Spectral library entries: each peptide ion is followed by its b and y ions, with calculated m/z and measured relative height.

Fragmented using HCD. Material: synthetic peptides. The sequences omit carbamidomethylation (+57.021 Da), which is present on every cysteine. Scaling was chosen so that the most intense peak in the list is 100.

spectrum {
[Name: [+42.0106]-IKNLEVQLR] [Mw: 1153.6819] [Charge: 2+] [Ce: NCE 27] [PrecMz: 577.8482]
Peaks
m=175.12 i=4 <y1>
m=284.20 i=8 <b2>
m=288.20 i=4 <y2>
m=398.24 i=7 <b3>
m=416.26 i=9 <y3>
m=500.30 i=100 <y8++>
m=511.32 i=6 <b4>
m=515.33 i=17 <y4>
m=640.37 i=3 <b5>
m=644.37 i=30 <y5>
m=739.43 i=2 <b6>
m=757.46 i=28 <y6>
m=871.50 i=67 <y7>
m=980.58 i=1 <b8>
m=999.59 i=4 <y8>
}

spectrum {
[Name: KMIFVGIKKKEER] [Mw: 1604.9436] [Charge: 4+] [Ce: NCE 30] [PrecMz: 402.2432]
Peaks
m=175.12 i=18 <y1>
m=260.14 i=2 <b2>
m=304.16 i=18 <y2>
m=310.86 i=2 <y7+++>
m=329.87 i=9 <y8+++>
m=345.20 i=4 <y5++>
m=362.89 i=4 <y9+++>
m=373.23 i=14 <b3>
m=409.25 i=34 <y6++>
m=411.92 i=2 <y10+++>
m=433.20 i=9 <y3>
m=449.61 i=2 <y11+++>
m=465.79 i=9 <y7++>
m=493.29 i=3 <y12+++>
m=494.30 i=100 <y8++>
m=520.30 i=24 <b4>
m=543.84 i=28 <y9++>
m=561.30 i=19 <y4>
m=617.37 i=31 <y10++>
m=673.91 i=6 <y11++>
m=676.39 i=1 <b6>
m=689.39 i=21 <y5>
m=817.49 i=8 <y6>
m=987.59 i=2 <y8>
}

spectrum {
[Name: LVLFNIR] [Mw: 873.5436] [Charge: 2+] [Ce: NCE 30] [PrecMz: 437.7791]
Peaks
m=175.12 i=4 <y1>
m=213.16 i=21 <b2>
m=288.20 i=1 <y2>
m=326.24 i=1 <b3>
m=331.70 i=1 <y5++>
m=402.25 i=9 <y3>
m=549.31 i=30 <y4>
m=662.40 i=100 <y5>
m=761.47 i=14 <y6>
}

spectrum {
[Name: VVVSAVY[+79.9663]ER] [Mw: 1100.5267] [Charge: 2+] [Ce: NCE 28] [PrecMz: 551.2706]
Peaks
m=175.12 i=4 <y1>
m=199.14 i=64 <b2>
m=298.21 i=8 <b3>
m=304.16 i=1 <y2>
m=359.15 i=4 <y5++>
m=385.24 i=2 <b4>
m=402.67 i=3 <y6++>
m=452.20 i=6 <y7++>
m=456.28 i=2 <b5>
m=547.19 i=15 <y3>
m=646.26 i=26 <y4>
m=717.30 i=35 <y5>
m=804.33 i=91 <y6>
m=903.40 i=100 <y7>
m=1002.47 i=5 <y8>
}

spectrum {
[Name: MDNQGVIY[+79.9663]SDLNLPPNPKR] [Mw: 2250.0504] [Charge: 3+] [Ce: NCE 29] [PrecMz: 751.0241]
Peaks
m=175.12 i=5 <y1>
m=247.07 i=7 <b2>
m=354.71 i=31 <y6++>
m=361.12 i=7 <b3>
m=400.27 i=10 <y3>
m=489.18 i=5 <b4>
m=524.82 i=4 <y9++>
m=546.20 i=4 <b5>
m=611.36 i=14 <y5>
m=645.27 i=8 <b6>
m=708.42 i=100 <y6>
m=747.36 i=8 <y12++>
m=803.90 i=19 <y13++>
m=821.50 i=8 <y7>
m=853.44 i=6 <y14++>
m=881.95 i=20 <y15++>
m=935.54 i=6 <y8>
m=1048.63 i=6 <y9>
m=1203.44 i=3 <b10>
m=1250.69 i=4 <y11>
}

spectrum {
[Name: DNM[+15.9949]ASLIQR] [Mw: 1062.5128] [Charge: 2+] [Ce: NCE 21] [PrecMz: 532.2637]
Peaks
m=175.12 i=26 <y1>
m=230.08 i=28 <b2>
m=303.18 i=55 <y2>
m=377.11 i=64 <b3>
m=416.26 i=50 <y3>
m=417.73 i=86 <y7++>
m=448.15 i=35 <b4>
m=474.75 i=19 <y8++>
m=529.35 i=40 <y4>
m=535.18 i=12 <b5>
m=616.38 i=100 <y5>
m=648.27 i=10 <b6>
m=687.41 i=95 <y6>
m=761.35 i=11 <b7>
m=834.45 i=30 <y7>
m=889.41 i=6 <b8>
}

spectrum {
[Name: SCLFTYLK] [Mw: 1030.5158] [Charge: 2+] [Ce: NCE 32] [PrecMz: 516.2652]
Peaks
m=147.11 i=22 <y1>
m=248.07 i=91 <b2>
m=260.20 i=28 <y2>
m=361.15 i=11 <b3>
m=423.26 i=25 <y3>
m=472.75 i=7 <y7++>
m=524.31 i=38 <y4>
m=671.38 i=83 <y5>
m=784.46 i=100 <y6>
m=944.49 i=5 <y7>
}

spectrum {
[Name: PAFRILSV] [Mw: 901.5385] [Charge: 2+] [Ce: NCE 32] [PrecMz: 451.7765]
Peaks
m=118.09 i=13 <y1>
m=169.10 i=16 <b2>
m=205.12 i=22 <y2>
m=236.64 i=11 <b4++>
m=293.18 i=12 <b5++>
m=349.72 i=12 <b6++>
m=393.24 i=8 <b7++>
m=472.27 i=15 <b4>
m=585.35 i=16 <b5>
m=587.39 i=7 <y5>
m=698.43 i=20 <b6>
m=734.46 i=62 <y6>
m=785.47 i=12 <b7>
m=805.49 i=100 <y7>
}

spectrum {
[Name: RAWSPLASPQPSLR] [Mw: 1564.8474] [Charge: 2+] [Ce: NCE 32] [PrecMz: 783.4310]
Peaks
m=175.12 i=100 <y1>
m=228.15 i=10 <b2>
m=288.20 i=11 <y2>
m=375.24 i=12 <y3>
m=414.22 i=14 <b3>
m=435.24 i=7 <b8++>
m=472.29 i=30 <y4>
m=501.26 i=28 <b4>
m=533.31 i=7 <y10++>
m=596.32 i=4 <b11++>
m=598.31 i=5 <b5>
m=696.38 i=3 <b13++>
m=697.40 i=30 <y6>
m=711.39 i=21 <b6>
m=782.43 i=43 <b7>
m=855.47 i=21 <y8>
m=869.46 i=71 <b8>
m=966.52 i=7 <b9>
m=968.55 i=8 <y9>
m=1065.61 i=75 <y10>
m=1094.57 i=95 <b10>
m=1152.64 i=29 <y11>
m=1278.66 i=8 <b12>
m=1338.72 i=32 <y12>
m=1391.74 i=33 <b13>
m=1409.75 i=45 <y13>
}

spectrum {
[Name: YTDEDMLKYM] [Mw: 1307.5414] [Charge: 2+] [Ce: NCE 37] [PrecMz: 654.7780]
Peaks
m=150.06 i=46 <y1>
m=265.12 i=56 <b2>
m=313.12 i=82 <y2>
m=380.15 i=17 <b3>
m=441.22 i=100 <y3>
m=554.30 i=19 <y4>
m=624.21 i=22 <b5>
m=685.34 i=12 <y5>
m=755.26 i=8 <b6>
m=800.37 i=6 <y6>
m=996.43 i=19 <b8>
m=1044.44 i=11 <y8>
m=1145.49 i=7 <y9>
m=1159.50 i=5 <b9>
}